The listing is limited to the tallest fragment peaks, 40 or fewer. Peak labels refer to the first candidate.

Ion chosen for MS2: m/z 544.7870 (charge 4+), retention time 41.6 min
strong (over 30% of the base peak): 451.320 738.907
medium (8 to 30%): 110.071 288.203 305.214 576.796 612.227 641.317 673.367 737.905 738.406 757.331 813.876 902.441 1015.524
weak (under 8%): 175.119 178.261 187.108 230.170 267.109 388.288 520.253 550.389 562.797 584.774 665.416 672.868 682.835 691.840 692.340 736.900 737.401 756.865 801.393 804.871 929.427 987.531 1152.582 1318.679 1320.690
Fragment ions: 451.320 y1+ +K[TMTpro], 550.389 y2+ +V, 665.416 y3+ +D, 801.393 b7+, 902.441 b8+ +T, 1015.524 b9+ +L, 1152.582 b10+ +H, 576.796 b10++, 641.317 b11++ +E, 691.840 b12++ +T, 813.876 b14++ +ED, 682.835 b12-H2O++, 804.871 b14-H2O++, 987.531 a9+, 267.109 internal HE, 110.071 H immonium, 305.214 intact tag, 692.340 b12++ isotope
Proposed peptide: LGLMRDDTLHETEDVK[TMTpro], probability 0.99
Formula: C86[13C]7H155N23[15N]2O32S
Monoisotopic mass: 2175.1166 Da
Error: +1.0 ppm
Intensity explained: 59%
Backbone bonds with an ion: 9 of 15
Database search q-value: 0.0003
From protein: Cytochrome b-c1 complex subunit 7 (Uqcrb, Q9D855)
Taxon: Mus musculus
Order not shown by the fragments: L1-D7

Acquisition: Derived from Mus musculus. Conditions of this sample: material: heart. Enzymatic digestion was performed using trypsin. Tandem mass spectra were obtained on Orbitrap Fusion Lumos by means of HCD fragmentation.